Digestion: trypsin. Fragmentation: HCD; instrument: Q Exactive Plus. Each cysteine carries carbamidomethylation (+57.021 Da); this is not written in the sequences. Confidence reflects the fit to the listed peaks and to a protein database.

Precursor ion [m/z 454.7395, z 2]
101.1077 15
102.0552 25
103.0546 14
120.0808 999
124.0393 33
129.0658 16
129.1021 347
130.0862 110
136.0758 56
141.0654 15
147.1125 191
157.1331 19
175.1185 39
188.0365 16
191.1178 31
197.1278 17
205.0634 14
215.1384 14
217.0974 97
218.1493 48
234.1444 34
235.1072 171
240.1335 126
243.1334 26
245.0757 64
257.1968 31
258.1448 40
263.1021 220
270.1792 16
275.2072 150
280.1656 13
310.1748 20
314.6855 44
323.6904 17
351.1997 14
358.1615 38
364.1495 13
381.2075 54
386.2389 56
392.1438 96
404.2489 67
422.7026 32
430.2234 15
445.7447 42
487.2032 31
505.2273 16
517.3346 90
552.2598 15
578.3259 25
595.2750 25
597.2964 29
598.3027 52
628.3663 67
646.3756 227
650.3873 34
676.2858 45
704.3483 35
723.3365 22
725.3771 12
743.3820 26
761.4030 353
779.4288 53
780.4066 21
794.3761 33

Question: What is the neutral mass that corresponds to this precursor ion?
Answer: 907.464 Da, the result of (m/z minus 1.00728) times 2.

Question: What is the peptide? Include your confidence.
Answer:
1. FDEIEKK (99%)

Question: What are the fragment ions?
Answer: 101.1077 (imm. K), 102.0552 (imm. E), 120.0808 (imm. F), 129.1021 (y1-H2O), 130.0862 (y1-NH3), 147.1125 (y1), 215.1384 (internal EI-CO), 235.1072 (a2), 240.1335 (internal EK-H2O), 243.1334 (internal EI), 245.0757 (internal DE), 257.1968 (y2-H2O), 258.1448 (internal EK), 263.1021 (b2), 275.2072 (y2), 314.6855 (y5-H2O^2+), 323.6904 (y5^2+), 358.1615 (internal DEI), 364.1495 (a3), 381.2075 (y6^2+), 386.2389 (y3-H2O), 392.1438 (b3), 404.2489 (y3), 487.2032 (internal DEIE), 505.2273 (b4), 517.3346 (y4), 628.3663 (y5-H2O), 646.3756 (y5), 761.4030 (y6)

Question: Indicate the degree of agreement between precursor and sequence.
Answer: The computed m/z is 454.7398; the error is therefore -0.7 ppm.

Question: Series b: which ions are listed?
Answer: b2, b3 and b4.

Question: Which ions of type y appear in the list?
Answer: y1, y2, y3, y4, y5 and y6.

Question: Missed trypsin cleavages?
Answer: n = 1; after K6.